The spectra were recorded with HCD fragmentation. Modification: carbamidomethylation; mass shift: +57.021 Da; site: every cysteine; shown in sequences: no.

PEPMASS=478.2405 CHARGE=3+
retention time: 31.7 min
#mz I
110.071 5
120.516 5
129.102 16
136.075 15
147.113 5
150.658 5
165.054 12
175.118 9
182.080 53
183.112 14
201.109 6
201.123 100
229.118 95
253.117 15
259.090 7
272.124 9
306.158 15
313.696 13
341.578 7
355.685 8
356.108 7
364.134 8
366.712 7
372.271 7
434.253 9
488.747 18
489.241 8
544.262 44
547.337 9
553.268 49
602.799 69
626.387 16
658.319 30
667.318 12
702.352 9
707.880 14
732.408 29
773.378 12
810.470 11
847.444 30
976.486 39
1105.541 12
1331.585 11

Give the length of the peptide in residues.
Residues: 13.

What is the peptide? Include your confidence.
VEVEEDGQLKSVT, strong, 90%

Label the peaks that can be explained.
201.123 -> a2; 229.118 -> b2; 259.090 -> internal-EE; 306.158 -> y3; 366.712 -> y7^2+; 434.253 -> y4; 488.747 -> y9^2+; 544.262 -> y10-H2O^2+; 547.337 -> y5; 553.268 -> y10^2+; 602.799 -> y11^2+; 658.319 -> y12-H2O^2+; 667.318 -> y12^2+; 732.408 -> y7; 847.444 -> y8; 976.486 -> y9; 1105.541 -> y10

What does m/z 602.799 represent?
m/z 602.799, ion y11^2+, the last 11 residues (VEEDGQLKSVT), charge 2+.